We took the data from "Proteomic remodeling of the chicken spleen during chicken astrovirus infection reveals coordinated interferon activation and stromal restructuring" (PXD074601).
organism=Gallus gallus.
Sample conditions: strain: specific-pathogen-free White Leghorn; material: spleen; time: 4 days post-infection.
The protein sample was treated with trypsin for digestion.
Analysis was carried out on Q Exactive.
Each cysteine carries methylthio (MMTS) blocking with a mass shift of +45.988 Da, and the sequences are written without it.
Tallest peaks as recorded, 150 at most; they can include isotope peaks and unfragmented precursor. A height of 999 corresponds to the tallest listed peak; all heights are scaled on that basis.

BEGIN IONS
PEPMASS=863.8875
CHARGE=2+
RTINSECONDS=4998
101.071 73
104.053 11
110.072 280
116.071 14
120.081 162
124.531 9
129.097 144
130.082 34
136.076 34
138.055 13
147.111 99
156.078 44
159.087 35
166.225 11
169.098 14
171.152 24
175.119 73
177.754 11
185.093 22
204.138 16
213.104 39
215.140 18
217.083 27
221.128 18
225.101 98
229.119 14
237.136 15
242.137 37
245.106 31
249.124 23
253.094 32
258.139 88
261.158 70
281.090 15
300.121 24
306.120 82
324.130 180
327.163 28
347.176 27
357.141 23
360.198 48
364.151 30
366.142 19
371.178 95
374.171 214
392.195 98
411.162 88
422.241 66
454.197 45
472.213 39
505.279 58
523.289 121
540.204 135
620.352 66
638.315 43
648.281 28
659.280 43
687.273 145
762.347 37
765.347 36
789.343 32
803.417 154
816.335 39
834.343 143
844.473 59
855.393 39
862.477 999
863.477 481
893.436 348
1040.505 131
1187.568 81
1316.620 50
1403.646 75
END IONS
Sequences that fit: {"ADHSEFFPSADTFQK": "firm"}
Modified residues: none
Formula: C78H107N19O26
Precursor error: -1.7 ppm
Intensity explained: 45%
Bond coverage: 9 of 14
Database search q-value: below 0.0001
Source protein: Coiled-coil domain containing 134 (CCDC134, A0A8V0YA16)
Taxon: Gallus gallus
Identified fragments: Q immonium at 101.071, H immonium at 110.072, F immonium at 120.081, y(1) at 147.111, int(PS) at 185.093, int(SE) at 217.083, int(TF-CO) at 221.128, int(TF) at 249.124, int(DH) at 253.094, b(3)-H2O at 306.120, b(3) at 324.130, int(SEF) at 364.151, int(FFP) at 392.195, b(4) at 411.162, y(3) at 422.241, y(4)-H2O at 505.279, y(4) at 523.289, b(5) at 540.204, y(5) at 638.315, a(6) at 659.280, b(6) at 687.273, y(13)-NH3++ at 762.347, b(7)-H2O at 816.335, b(7) at 834.343, y(8) at 893.436, y(9) at 1040.505, y(10) at 1187.568, y(11) at 1316.620, y(12) at 1403.646